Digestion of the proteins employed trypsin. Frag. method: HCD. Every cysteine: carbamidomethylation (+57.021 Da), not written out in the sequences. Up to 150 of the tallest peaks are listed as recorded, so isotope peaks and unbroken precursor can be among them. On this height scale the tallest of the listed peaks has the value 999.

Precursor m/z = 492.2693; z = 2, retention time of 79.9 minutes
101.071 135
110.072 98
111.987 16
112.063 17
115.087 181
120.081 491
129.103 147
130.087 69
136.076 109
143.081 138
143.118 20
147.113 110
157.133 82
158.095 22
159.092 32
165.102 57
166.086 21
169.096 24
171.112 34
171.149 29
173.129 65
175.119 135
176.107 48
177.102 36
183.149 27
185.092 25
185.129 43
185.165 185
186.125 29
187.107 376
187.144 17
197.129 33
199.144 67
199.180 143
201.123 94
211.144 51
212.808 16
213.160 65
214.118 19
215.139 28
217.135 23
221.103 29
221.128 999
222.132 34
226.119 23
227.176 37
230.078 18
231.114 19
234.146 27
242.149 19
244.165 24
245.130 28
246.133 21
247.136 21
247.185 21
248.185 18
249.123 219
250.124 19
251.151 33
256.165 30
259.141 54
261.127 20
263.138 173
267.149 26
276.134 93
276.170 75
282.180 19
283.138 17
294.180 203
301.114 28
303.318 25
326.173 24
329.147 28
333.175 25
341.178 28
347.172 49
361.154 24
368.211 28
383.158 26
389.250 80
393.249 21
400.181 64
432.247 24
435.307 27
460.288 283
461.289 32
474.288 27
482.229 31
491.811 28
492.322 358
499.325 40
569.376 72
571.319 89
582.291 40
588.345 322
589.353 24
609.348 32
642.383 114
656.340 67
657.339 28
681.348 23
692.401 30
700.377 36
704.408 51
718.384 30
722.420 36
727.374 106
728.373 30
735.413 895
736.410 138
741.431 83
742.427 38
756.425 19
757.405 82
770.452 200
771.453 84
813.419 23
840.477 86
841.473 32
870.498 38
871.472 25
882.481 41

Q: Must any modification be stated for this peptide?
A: None.

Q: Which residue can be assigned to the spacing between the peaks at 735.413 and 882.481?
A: The gap comes to 147.068. The residue that fits is phenylalanine (F), residue mass 147.068.

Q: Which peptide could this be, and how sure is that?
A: TFFQAITR
ID confidence: 0.99

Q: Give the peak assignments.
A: 101.071 [imm(Q)], 120.081 [imm(F)], 157.133 [internal AI-CO], 175.119 [y1], 185.129 [internal AI], 187.144 [internal IT-CO], 197.129 [internal IT-H2O], 215.139 [internal IT], 221.128 [a2], 222.132 [a2 isotope], 231.114 [b2-H2O], 249.123 [b2], 250.124 [b2 isotope], 259.141 [y2-NH3], 276.134 [internal FQ], 276.170 [y2], 347.172 [internal FQA], 368.211 [y6²⁺], 389.250 [y3], 460.288 [y4], 461.289 [y4 isotope], 571.319 [y5-NH3], 588.345 [y5], 589.353 [y5 isotope], 718.384 [y6-NH3], 735.413 [y6], 736.410 [y6 isotope], 882.481 [y7]